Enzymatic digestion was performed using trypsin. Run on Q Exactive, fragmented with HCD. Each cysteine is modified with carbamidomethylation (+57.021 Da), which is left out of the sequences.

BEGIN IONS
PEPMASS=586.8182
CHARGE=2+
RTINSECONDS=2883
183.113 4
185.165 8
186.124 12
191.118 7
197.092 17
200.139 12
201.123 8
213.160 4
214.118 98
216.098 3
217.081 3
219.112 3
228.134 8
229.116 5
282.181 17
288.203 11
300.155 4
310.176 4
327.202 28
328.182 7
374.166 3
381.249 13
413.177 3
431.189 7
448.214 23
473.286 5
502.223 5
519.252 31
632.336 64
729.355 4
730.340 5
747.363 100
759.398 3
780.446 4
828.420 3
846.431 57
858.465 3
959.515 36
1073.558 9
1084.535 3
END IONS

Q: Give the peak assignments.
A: y7 at 747.363, b2 at 214.118, y6 at 632.336, y8 at 846.431, y9 at 959.515, y5 at 519.252, b3 at 327.202, y4 at 448.214, b2-NH3 at 197.092, a2 at 186.124, NL-CO internal at 200.139, y10 at 1073.558, NL internal at 228.134, LV-CO internal at 185.165, DL-CO internal at 201.123, y4-NH3 at 431.189, DL internal at 229.116, y5-NH3 at 502.223, y7-NH3 at 730.340, LV internal at 213.160, y7-H2O at 729.355, b3-NH3 at 310.176, DLA internal at 300.155, y8-H2O at 828.420, SE internal at 217.081, AGS internal at 216.098, y3-NH3 at 374.166

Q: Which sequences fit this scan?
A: VNLVDLAGSER (firm, 99%)